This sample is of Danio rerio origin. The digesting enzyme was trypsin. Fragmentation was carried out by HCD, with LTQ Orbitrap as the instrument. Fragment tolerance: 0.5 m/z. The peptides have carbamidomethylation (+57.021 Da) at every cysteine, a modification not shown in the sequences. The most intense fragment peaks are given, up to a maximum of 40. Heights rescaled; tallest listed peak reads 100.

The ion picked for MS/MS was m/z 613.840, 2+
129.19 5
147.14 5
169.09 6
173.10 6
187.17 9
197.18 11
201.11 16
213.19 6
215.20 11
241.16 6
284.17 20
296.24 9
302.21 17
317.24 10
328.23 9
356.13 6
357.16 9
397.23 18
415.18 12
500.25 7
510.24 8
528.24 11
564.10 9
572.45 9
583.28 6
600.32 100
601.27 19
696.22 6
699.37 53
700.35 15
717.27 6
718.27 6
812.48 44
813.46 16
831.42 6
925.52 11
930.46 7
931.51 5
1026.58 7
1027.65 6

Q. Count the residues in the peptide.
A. 12 residues long.

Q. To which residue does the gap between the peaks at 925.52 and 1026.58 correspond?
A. The two peaks differ by 101.06; this matches threonine (T), residue mass 101.05.

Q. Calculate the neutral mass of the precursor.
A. Neutral mass: 1225.665 Da; formula: (m/z − 1.00728) × 2.

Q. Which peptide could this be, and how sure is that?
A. AETLLVPADAAR (very strong, 99%)

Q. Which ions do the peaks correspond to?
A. 173.10 = a2, 201.11 = b2, 284.17 = b3-18, 302.21 = b3, 317.24 = y3, 397.23 = b4-18, 415.18 = b4, 500.25 = a5, 510.24 = b5-18, 528.24 = b5, 583.28 = y6-17, 600.32 = y6, 601.27 = y6+i, 699.37 = y7, 700.35 = y7+i, 812.48 = y8, 813.46 = y8+i, 925.52 = y9, 1026.58 = y10

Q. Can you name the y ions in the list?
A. y3, y6, y7, y8, y9 and y10.

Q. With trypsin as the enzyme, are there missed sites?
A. The peptide contains none.

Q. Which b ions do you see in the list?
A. b2, b3, b4 and b5.